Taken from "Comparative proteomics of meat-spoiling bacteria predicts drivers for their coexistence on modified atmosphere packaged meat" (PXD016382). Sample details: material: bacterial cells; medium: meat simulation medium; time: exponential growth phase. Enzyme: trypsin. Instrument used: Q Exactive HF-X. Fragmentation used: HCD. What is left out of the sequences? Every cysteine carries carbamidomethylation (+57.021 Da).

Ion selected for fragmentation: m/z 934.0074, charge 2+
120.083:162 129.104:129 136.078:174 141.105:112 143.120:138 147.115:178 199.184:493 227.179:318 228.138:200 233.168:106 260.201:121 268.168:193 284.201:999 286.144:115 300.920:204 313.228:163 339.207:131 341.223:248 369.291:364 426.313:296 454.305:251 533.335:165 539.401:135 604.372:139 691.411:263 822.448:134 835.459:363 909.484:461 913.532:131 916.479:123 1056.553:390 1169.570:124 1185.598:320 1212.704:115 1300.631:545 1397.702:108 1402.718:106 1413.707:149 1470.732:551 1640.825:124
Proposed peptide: LLGLGLDEFSMSASSVLK
Assignment confidence: 99%
Runners-up: none
Formula: C83H139N19O27S
Calculated monoisotopic mass: 1865.9809 Da
Share of listed intensity explained: 71%
Backbone bonds with an ion: 14 of 17
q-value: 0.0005
Precursor neutral mass: 1866.000 Da
Specificity: one end was not made by the enzyme
Order not fixed by the main ion series: S14-V16
Ions assigned:
imm(F)	120.083
y1-H2O	129.104
y1	147.115
a2	199.184
b2	227.179
int GLG	228.138
y2	260.201
b3	284.201
int GLD	286.144
int LGLG	341.223
a5	426.313
b5	454.305
y5	533.335
y6	604.372
y7	691.411
y8	822.448
y9	909.484
y10	1056.553
y11	1185.598
y12	1300.631
y13	1413.707
y14	1470.732
y16	1640.825